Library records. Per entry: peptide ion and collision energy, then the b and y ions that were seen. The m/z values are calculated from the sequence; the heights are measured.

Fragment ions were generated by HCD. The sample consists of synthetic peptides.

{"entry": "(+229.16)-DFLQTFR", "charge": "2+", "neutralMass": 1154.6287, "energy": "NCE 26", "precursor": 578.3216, "peaks": [[175.119, 1000, "y1"], [322.187, 110, "y2"], [345.197, 720, "b1"], [423.235, 70, "y3"], [492.266, 250, "b2"], [551.294, 80, "y4"], [605.350, 420, "b3"], [664.378, 90, "y5"], [733.408, 680, "b4"], [811.446, 700, "y6"], [834.456, 690, "b5"], [981.524, 490, "b6"]]}

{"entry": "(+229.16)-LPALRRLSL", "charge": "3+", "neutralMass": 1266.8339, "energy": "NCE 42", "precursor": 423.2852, "peaks": [[132.102, 90, "y1"], [219.134, 60, "y2"], [322.714, 10, "y5^2"], [343.254, 1000, "b1"], [379.256, 10, "y6^2"], [390.768, 60, "b5^2"], [440.307, 50, "b2"], [463.301, 130, "y8^2"], [468.819, 20, "b6^2"], [488.319, 40, "y4"], [511.344, 230, "b3"], [624.428, 30, "b4"], [925.594, 10, "y8"]]}

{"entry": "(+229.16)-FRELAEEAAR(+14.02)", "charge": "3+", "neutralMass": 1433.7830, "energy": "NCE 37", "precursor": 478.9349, "peaks": [[166.108, 30, "y3^2"], [189.135, 840, "y1"], [260.172, 140, "y2"], [267.173, 330, "b2^2"], [331.209, 530, "y3"], [331.695, 260, "b3^2"], [377.239, 130, "b1"], [388.237, 70, "b4^2"], [423.755, 90, "b5^2"], [460.251, 690, "y4"], [488.277, 460, "b6^2"], [529.783, 60, "y9^2"], [552.798, 1000, "b7^2"], [588.317, 650, "b8^2"], [589.294, 710, "y5"], [623.835, 270, "b9^2"], [660.331, 690, "y6"], [773.415, 260, "y7"], [775.466, 20, "b4"], [902.458, 170, "y8"], [1104.589, 70, "b7"], [1175.626, 40, "b8"]]}

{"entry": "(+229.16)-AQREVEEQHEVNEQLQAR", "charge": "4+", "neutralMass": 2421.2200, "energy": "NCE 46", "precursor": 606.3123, "peaks": [[175.119, 260, "y1"], [246.156, 100, "y2"], [293.187, 60, "b3^2"], [301.207, 70, "b1"], [357.708, 90, "b4^2"], [374.215, 120, "y3"], [407.243, 60, "b5^2"], [429.266, 60, "b2"], [446.232, 60, "b9^3"], [471.764, 300, "b6^2"], [487.299, 150, "y4"], [489.246, 90, "b10^3"], [536.285, 750, "b7^2"], [560.283, 20, "b12^3"], [600.315, 1000, "b8^2"], [615.357, 140, "y5"], [668.844, 80, "b9^2"], [733.365, 30, "b10^2"], [744.400, 90, "y6"], [813.478, 20, "b5"], [858.443, 150, "y7"], [942.521, 40, "b6"], [957.511, 80, "y8"], [968.472, 10, "b14^2"], [1071.563, 90, "b7"], [1086.554, 30, "y9"], [1199.622, 40, "b8"]]}

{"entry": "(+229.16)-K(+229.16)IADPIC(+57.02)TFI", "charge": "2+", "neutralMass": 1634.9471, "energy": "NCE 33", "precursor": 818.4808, "peaks": [[279.170, 294, "y2"], [380.218, 29, "y3"], [492.318, 294, "b5^2"], [540.249, 118, "y4"], [548.860, 706, "b6^2"], [587.428, 147, "b1"], [628.875, 941, "b7^2"], [679.399, 1000, "b8^2"], [700.512, 88, "b2"], [750.385, 176, "y6"], [752.934, 382, "b9^2"], [771.549, 147, "b3"], [886.576, 971, "b4"], [983.629, 59, "b5"], [1096.713, 294, "b6"], [1256.744, 59, "b7"], [1357.791, 59, "b8"]]}

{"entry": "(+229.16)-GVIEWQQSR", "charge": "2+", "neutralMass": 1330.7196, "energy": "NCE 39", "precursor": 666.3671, "peaks": [[175.119, 560, "y1"], [262.151, 150, "y2"], [287.192, 470, "b1"], [386.260, 690, "b2"], [390.210, 110, "y3"], [499.344, 440, "b3"], [518.268, 80, "y4"], [628.387, 1000, "b4"], [704.347, 360, "y5"], [814.466, 220, "b5"], [833.390, 120, "y6"], [942.525, 130, "b6"], [946.474, 130, "y7"], [1045.542, 50, "y8"], [1070.583, 30, "b7"]]}

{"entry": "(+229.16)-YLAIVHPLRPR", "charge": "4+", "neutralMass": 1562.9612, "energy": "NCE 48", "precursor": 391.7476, "peaks": [[175.119, 130, "y1"], [271.182, 10, "y4^2"], [272.172, 170, "y2"], [319.708, 170, "y5^2"], [388.238, 30, "y6^2"], [393.234, 1000, "b1"], [428.273, 10, "y3"], [506.318, 460, "b2"], [541.357, 20, "y4"], [577.355, 200, "b3"], [638.410, 130, "y5"], [690.439, 10, "b4"]]}

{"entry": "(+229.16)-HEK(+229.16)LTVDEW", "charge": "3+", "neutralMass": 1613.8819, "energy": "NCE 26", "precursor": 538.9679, "peaks": [[205.097, 200, "y1"], [334.140, 10, "y2"], [367.229, 20, "b1"], [427.268, 50, "b3^2"], [449.167, 10, "y3"], [483.810, 90, "b4^2"], [496.272, 10, "b2"], [534.334, 220, "b5^2"], [583.869, 240, "b6^2"], [641.382, 680, "b7^2"], [705.903, 1000, "b8^2"]]}

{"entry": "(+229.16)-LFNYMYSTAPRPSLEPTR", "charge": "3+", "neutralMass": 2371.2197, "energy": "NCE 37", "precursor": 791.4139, "peaks": [[175.119, 735, "y1"], [308.177, 24, "y5^2"], [343.254, 675, "b1"], [373.219, 1000, "y3"], [400.219, 60, "y7^2"], [490.323, 289, "b2"], [502.262, 36, "y4"], [526.796, 120, "y9^2"], [562.315, 84, "y10^2"], [604.366, 506, "b3"], [612.838, 84, "y11^2"], [615.346, 36, "y5"], [656.354, 60, "y12^2"], [702.378, 36, "y6"], [737.886, 84, "y13^2"], [767.429, 687, "b4"], [787.405, 157, "b11^2"], [799.431, 590, "y7"], [803.406, 133, "y14^2"], [879.448, 72, "b13^2"], [884.938, 72, "y15^2"], [898.469, 554, "b5"], [935.990, 72, "b14^2"], [941.959, 181, "y16^2"], [1000.511, 747, "b15^2"], [1015.494, 410, "y17^2"], [1061.533, 157, "b6"], [1099.561, 241, "b17^2"], [1148.565, 72, "b7"], [1249.612, 48, "b8"], [1320.650, 72, "b9"]]}

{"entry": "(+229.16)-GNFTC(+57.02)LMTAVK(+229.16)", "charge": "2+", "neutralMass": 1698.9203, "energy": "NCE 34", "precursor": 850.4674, "peaks": [[287.192, 180, "b1"], [376.276, 1000, "y1"], [401.235, 310, "b2"], [475.344, 360, "y2"], [546.381, 310, "y3"], [548.303, 240, "b3"], [647.429, 380, "y4"], [649.351, 220, "b4"], [650.354, 90, "y9^2"], [778.469, 310, "y5"], [809.381, 330, "b5"], [891.553, 160, "y6"], [922.465, 350, "b6"], [1051.584, 150, "y7"], [1053.506, 250, "b7"], [1152.632, 140, "y8"], [1154.554, 190, "b8"], [1225.591, 200, "b9"], [1299.700, 50, "y9"], [1324.659, 180, "b10"], [1413.743, 30, "y10"]]}

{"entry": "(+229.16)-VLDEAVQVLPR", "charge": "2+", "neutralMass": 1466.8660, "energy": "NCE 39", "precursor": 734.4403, "peaks": [[175.119, 250, "y1"], [272.172, 640, "y2"], [329.239, 1000, "b1"], [385.256, 200, "y3"], [442.323, 290, "b2"], [484.324, 120, "y4"], [557.350, 800, "b3"], [612.383, 120, "y5"], [686.392, 370, "b4"], [711.451, 110, "y6"], [757.429, 870, "b5"], [782.488, 320, "y7"], [856.498, 530, "b6"], [911.531, 700, "y8"], [984.556, 470, "b7"], [1026.558, 250, "y9"], [1083.625, 190, "b8"], [1139.642, 440, "y10"], [1196.709, 60, "b9"]]}

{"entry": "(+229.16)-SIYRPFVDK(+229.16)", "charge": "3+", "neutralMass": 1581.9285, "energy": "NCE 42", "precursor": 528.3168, "peaks": [[317.202, 490, "b1"], [375.229, 300, "b4^2"], [376.276, 1000, "y1"], [417.750, 70, "y5^2"], [423.755, 20, "b5^2"], [430.286, 870, "b2"], [491.303, 510, "y2"], [495.800, 20, "y6^2"], [497.290, 50, "b6^2"], [546.824, 30, "b7^2"], [577.332, 40, "y7^2"], [590.371, 330, "y3"], [593.350, 230, "b3"], [604.337, 250, "b8^2"], [633.874, 40, "y8^2"], [737.440, 130, "y4"], [749.451, 20, "b4"], [834.492, 290, "y5"]]}

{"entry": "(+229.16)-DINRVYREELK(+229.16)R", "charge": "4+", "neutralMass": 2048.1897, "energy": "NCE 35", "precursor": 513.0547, "peaks": [[175.119, 1000, "y1"], [323.234, 400, "y3^2"], [345.197, 1000, "b1"], [364.716, 200, "b4^2"], [387.755, 600, "y4^2"], [569.007, 800, "y11^3"], [625.700, 1000, "b11^3"], [661.393, 200, "y8^2"]]}